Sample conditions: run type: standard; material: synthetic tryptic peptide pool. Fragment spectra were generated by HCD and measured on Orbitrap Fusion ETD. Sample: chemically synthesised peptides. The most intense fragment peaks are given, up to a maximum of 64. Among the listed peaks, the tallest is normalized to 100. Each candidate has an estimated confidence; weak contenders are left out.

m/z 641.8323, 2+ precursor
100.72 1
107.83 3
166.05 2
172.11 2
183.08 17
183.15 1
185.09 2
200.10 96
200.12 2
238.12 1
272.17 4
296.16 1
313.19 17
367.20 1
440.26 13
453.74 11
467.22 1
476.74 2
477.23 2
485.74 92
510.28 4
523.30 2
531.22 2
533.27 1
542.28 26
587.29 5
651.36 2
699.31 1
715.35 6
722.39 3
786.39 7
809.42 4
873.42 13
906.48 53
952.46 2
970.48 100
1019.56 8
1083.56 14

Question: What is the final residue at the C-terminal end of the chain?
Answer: Arginine, i.e. R.

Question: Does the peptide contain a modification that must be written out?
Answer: Yes. To report: oxidation on M8.

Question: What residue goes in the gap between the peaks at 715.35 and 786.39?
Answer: The observed gap, 71.04, agrees with the residue mass of alanine (A), 71.04.

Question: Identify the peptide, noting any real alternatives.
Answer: AQLPSAQM[Oxidation]PAPR
Match probability: 0.99

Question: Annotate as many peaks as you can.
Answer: 172.11: a2, 183.08: b2-NH3, 185.09: internal PS, 200.10: b2, 272.17: y2, 296.16: b3-NH3, 313.19: b3, 440.26: y4, 453.74: y9-CH4SO++, 476.74: y9-H2O++, 477.23: y9-NH3++, 485.74: y9++, 510.28: y10-CH4SO++, 523.30: y5-CH4SO, 531.22: internal PSAQM[Oxidation], 533.27: y10-H2O++, 542.28: y10++, 587.29: y5, 651.36: y6-CH4SO, 715.35: y6, 722.39: y7-CH4SO, 786.39: y7, 809.42: y8-CH4SO, 873.42: y8, 906.48: y9-CH4SO, 952.46: y9-H2O, 970.48: y9, 1019.56: y10-CH4SO, 1083.56: y10

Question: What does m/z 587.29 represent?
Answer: The m/z 587.29 peak is y5, meaning the last 5 residues (MPAPR), charge 1+.